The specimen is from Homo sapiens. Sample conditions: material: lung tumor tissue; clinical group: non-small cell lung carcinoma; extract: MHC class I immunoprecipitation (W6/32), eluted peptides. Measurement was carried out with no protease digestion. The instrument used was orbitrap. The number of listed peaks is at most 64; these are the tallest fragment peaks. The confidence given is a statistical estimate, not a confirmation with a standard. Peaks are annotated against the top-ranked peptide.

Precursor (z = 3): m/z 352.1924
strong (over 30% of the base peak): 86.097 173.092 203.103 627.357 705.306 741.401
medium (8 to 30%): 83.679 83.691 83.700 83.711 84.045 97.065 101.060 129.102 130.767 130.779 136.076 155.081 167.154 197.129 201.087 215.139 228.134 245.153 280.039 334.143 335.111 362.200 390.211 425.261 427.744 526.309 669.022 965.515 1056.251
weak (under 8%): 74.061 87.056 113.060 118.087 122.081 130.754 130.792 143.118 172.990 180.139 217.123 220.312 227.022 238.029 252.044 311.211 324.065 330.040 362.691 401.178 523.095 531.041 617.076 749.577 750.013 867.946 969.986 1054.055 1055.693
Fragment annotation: {"y3": 425.26, "y4": 526.31, "y5": 627.36, "y6": 741.40, "y7^2": 427.74, "b2": 201.09, "y6-18^2": 362.20, "y6-17^2": 362.69, "y8-18": 965.52, "a2": 173.09, "Imm-T": 74.06, "Imm-E-18": 84.05, "Imm-L/I": 86.10, "Imm-N": 87.06}
Potential peptides:
1) AEINTTHRI	confident
PTMs: none | Calculated monoisotopic mass: 1053.5567 Da | Precursor mass error: -1.3 ppm | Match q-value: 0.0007 | Organism: Homo sapiens | Measured neutral mass: 1053.555 Da